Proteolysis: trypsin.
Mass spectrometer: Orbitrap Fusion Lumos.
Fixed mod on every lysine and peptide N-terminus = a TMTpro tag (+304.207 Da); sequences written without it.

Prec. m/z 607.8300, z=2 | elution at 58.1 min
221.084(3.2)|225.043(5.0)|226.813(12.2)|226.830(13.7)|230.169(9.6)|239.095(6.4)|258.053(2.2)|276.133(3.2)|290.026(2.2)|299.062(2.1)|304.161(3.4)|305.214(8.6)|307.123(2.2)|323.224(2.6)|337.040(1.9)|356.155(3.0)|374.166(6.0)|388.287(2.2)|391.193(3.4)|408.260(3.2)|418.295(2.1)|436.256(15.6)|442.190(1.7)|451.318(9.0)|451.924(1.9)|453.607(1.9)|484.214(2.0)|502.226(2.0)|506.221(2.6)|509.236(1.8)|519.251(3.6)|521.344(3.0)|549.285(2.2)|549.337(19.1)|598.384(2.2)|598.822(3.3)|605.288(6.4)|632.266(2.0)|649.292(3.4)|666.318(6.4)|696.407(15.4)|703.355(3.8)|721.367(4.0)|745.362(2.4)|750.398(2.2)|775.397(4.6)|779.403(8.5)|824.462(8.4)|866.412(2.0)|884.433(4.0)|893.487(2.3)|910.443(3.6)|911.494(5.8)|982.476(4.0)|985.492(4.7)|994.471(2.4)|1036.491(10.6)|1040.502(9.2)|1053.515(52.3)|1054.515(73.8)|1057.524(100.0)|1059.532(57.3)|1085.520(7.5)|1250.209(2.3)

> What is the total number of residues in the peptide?
The peptide is 7 residues long.

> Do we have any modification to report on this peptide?
No.

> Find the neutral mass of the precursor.
Neutral mass = 2 × (m/z − 1.00728) = 1213.645 Da.

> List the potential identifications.
MIFQSER
P(correct): 0.99
Other possibilities: none in contention

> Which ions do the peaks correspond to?
304.16 y_2 | 305.21 intact tag | 374.17 y_3-NH3 | 391.19 y_3 | 408.26 a_1 | 436.26 b_1 | 502.23 y_4-NH3 | 519.25 y_4 | 521.34 a_2 | 549.34 b_2 | 598.82 parent-H2O++ | 649.29 y_5-NH3 | 666.32 y_5 | 696.41 b_3 | 779.40 y_6 | 824.46 b_4 | 893.49 b_5-H2O | 911.49 b_5
Likely also present: EDATYYAVVESDR/3 at m/z 607.97, with 506.22 y_4 | 549.29 b_2 | 605.29 y_5 | 721.37 b_4 | 775.40 y_7 | 884.43 b_5